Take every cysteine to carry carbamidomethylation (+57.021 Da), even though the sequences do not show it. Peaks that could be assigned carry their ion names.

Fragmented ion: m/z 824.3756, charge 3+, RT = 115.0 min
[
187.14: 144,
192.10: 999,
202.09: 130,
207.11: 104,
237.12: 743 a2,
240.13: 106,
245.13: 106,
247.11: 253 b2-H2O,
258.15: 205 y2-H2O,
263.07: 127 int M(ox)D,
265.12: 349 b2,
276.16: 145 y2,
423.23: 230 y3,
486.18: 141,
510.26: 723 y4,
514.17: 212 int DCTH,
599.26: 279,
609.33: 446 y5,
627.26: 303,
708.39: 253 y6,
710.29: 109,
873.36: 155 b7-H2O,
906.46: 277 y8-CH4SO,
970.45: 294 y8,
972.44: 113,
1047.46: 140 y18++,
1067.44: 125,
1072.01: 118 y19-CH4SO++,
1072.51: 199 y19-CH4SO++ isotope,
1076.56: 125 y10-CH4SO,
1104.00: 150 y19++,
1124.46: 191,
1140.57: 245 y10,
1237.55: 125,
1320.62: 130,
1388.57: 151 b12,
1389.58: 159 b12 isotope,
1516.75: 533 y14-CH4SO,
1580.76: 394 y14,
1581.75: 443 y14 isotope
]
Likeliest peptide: YTIDCTHPVEDGIM(ox)DVVSFEK, probability 99%
PTMs: oxidation on M14 | Chemical formula: C107H163N25O38S2 | Precursor mass error: +0.7 ppm | Share of listed intensity explained: 69% | Backbone bonds with an ion: 11 of 20 | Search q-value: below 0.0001 | From protein: Large ribosomal subunit protein eL22 (MEDL_2875, A0A8S3PTP6) | Organism: Mytilus edulis | Observed mass: 2470.105 Da

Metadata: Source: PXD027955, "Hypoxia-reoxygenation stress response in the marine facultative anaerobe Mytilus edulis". Sample species: Mytilus edulis. Sample details: material: digestive gland mitochondria; extract: phosphoprotein enrichment; treatment: hypoxia-reoxygenation (10 min anoxia, 15 min reoxygenation). Proteins were subjected to digestion with trypsin. Mass spectrometer used: Q Exactive.